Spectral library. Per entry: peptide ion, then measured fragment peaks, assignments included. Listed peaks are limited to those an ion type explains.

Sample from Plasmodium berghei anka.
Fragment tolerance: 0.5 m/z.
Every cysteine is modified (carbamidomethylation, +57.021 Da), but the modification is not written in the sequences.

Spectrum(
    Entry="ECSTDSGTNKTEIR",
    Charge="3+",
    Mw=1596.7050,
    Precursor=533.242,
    mass=[175.1, 262.1, 272.1, 288.2, 290.1, 417.2, 431.2, 459.9, 503.2, 518.3, 519.3, 560.7, 611.2, 646.0, 654.9, 760.4, 761.4, 861.4, 862.4, 918.3, 919.3, 1005.4, 1006.3, 1120.4, 1121.4],
    h=[1974, 792, 3333, 4502, 814, 1112, 1158, 2632, 4321, 4390, 893, 4099, 3286, 4565, 10000, 1940, 933, 1333, 578, 1969, 1142, 1589, 817, 2012, 1163],
    annotation=["y(1)", "a(2)", "b(2)-H2O", "y(2)", "b(2)", "y(3)", "y(7)++", "y(8)++", "y(9)++", "y(4)", "y(4) isotope", "y(10)++", "y(11)++", "y(5) or y(12)-H2O++", "y(12)++", "y(6)", "y(6) isotope", "y(7)", "y(7) isotope", "y(8)", "y(8) isotope", "y(9)", "y(9) isotope", "y(10)", "y(10) isotope"]
)
Probability correct: 99%

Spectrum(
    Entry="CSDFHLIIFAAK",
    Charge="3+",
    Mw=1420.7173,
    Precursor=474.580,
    mass=[133.1, 147.1, 218.2, 248.0, 289.2, 324.2, 332.2, 363.1, 364.1, 380.8, 436.2, 456.9, 494.0, 510.1, 530.4, 549.2, 550.2, 629.1, 647.1, 648.1, 662.3, 663.3, 760.2, 761.1, 775.3, 776.4, 873.2, 874.2, 912.4, 986.3, 987.3],
    h=[7759, 9561, 8472, 1251, 6958, 4746, 3271, 3184, 945, 2710, 10000, 7251, 936, 1454, 3518, 7441, 2114, 1099, 5830, 1801, 7598, 2366, 3640, 1165, 6816, 3015, 3613, 1475, 1331, 3052, 1311],
    annotation=["a(1)", "y(1)", "y(2)", "b(2)", "y(3)", "b(5)++", "y(6)++", "b(3)", "b(3) isotope", "b(6)++", "y(4)", "y(8)++", "b(8)++", "b(4)", "y(9)++", "y(5)", "y(5) isotope", "b(5)-H2O or b(11)-H2O++", "b(5)", "b(5) isotope", "y(6)", "y(6) isotope", "b(6)", "b(6) isotope", "y(7)", "y(7) isotope", "b(7)", "b(7) isotope", "y(8)", "b(8)", "b(8) isotope"]
)
Probability correct: 99%

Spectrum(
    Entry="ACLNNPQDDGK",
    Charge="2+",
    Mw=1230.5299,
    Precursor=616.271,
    mass=[129.1, 147.0, 204.1, 232.1, 319.1, 345.1, 431.1, 434.2, 459.1, 562.2, 607.4, 659.2, 660.2, 773.2, 774.2, 887.2, 888.2, 1000.3, 1001.2],
    h=[4124, 1324, 4028, 5806, 1864, 1337, 1100, 2834, 1519, 1599, 1797, 10000, 3813, 3291, 1533, 4053, 1677, 3926, 1909],
    annotation=["y(1)-H2O", "y(1)", "y(2) or a(2)", "b(2)", "y(3)", "b(3)", "a(4)", "y(4)", "b(4)", "y(5)", "parent-H2O++", "y(6)", "y(6) isotope", "y(7)", "y(7) isotope", "y(8)", "y(8) isotope", "y(9)", "y(9) isotope"]
)
Probability correct: 99%

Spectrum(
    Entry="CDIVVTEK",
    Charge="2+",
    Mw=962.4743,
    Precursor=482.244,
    mass=[129.1, 133.1, 147.1, 248.1, 258.1, 276.1, 359.2, 361.2, 371.1, 377.2, 378.2, 389.1, 390.1, 458.2, 470.1, 473.3, 476.2, 477.2, 488.2, 575.3, 576.2, 688.3, 803.3, 804.3],
    h=[5098, 3716, 4500, 1471, 2893, 10000, 864, 1757, 651, 7466, 1031, 3474, 757, 1002, 611, 1252, 5469, 1111, 914, 5249, 1241, 3154, 1934, 941],
    annotation=["y(1)-H2O", "a(1)", "y(1)", "a(2)", "y(2)-H2O or b(2)-H2O", "y(2)", "y(3)-H2O", "a(3)", "b(3)-H2O", "y(3)", "y(3) isotope", "b(3)", "b(3) isotope", "y(4)-H2O", "b(4)-H2O", "parent-H2O++", "y(4)", "y(4) isotope", "b(4)", "y(5)", "y(5) isotope", "y(6) or b(6)", "y(7)", "y(7) isotope"]
)
Probability correct: 99%